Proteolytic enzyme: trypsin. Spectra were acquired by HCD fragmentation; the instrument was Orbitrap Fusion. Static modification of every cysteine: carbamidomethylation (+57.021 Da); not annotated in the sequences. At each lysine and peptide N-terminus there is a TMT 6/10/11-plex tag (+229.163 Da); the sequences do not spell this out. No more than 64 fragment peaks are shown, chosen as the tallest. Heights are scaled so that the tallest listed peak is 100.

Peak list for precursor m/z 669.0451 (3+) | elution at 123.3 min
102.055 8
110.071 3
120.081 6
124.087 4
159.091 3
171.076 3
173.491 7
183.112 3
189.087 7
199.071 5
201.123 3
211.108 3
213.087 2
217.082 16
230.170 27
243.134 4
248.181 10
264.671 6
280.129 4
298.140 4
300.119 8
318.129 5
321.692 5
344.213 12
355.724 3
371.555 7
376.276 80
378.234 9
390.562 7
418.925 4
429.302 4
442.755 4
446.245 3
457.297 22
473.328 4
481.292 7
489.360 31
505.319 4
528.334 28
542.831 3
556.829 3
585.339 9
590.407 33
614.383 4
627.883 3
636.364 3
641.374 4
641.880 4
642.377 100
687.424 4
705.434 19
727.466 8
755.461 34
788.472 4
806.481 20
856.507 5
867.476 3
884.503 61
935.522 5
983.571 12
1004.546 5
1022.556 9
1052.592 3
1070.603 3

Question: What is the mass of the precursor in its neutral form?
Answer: (m/z − 1.00728) × 3 = 2004.113 Da.

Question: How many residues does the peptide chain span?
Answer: The peptide has 14 residues.

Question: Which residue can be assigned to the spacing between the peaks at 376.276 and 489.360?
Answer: A gap of 113.084 fits leucine or isoleucine (L/I), residue mass 113.084.

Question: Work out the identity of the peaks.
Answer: y1 at 376.276; y2 at 489.360; y3 at 590.407; y4 at 705.434; y5 at 806.481; y6 at 935.522; y7 at 1022.556; b1 at 344.213; b2 at 457.297; b3 at 528.334; b4 at 642.377; b5 at 755.461; b6 at 884.503; b7 at 983.571; b8 at 1070.603; y4-H2O at 687.424; y5-H2O at 788.472; y7-H2O at 1004.546; b6-NH3 at 867.476; b8-H2O at 1052.592; a2 at 429.302; a4 at 614.383; a5 at 727.466; a6 at 856.507; internal SE-CO at 189.087; internal SE-H2O at 199.071; internal SE at 217.082; internal IE at 243.134; internal SET-H2O at 300.119; internal SET at 318.129; imm. E at 102.055; whole tag at 230.170

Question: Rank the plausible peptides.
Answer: NLANIEVSETDTIK
Reliability: 0.99
Next best: n/a

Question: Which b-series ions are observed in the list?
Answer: b1, b2, b3, b4, b5, b6, b7 and b8.